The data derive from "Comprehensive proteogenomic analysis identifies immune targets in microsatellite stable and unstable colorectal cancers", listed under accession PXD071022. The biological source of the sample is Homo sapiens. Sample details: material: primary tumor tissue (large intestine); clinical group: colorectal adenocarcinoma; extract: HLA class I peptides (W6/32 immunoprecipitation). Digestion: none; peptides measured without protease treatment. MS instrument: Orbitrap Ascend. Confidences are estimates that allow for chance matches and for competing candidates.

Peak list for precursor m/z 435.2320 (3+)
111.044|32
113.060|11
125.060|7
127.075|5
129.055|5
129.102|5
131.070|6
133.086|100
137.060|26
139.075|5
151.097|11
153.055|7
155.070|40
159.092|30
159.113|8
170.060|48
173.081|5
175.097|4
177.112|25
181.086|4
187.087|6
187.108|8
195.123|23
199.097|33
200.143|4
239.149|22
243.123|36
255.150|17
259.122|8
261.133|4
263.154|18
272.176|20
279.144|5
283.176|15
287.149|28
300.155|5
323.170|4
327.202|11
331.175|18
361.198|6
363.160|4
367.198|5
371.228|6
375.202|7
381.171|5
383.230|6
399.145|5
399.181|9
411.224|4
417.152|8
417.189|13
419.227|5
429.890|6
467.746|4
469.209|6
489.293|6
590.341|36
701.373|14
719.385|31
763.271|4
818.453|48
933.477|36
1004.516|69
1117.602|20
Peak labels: {"159.092": "imm(W)", "187.087": "y1-H2O", "272.176": "a2", "300.155": "internal IAD", "361.198": "y2", "489.293": "y3", "590.341": "y4", "701.373": "y5-H2O", "719.385": "y5", "818.453": "y6", "933.477": "y7", "1004.516": "y8", "1117.602": "y9"}
Call: WIADVETKRW
ID confidence: secure
Lower-ranked matches: none close
PTMs: none
Bonds covered: 8 of 9
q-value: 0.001
From protein: E3 ISG15--protein ligase HERC5 (HERC5, Q9UII4)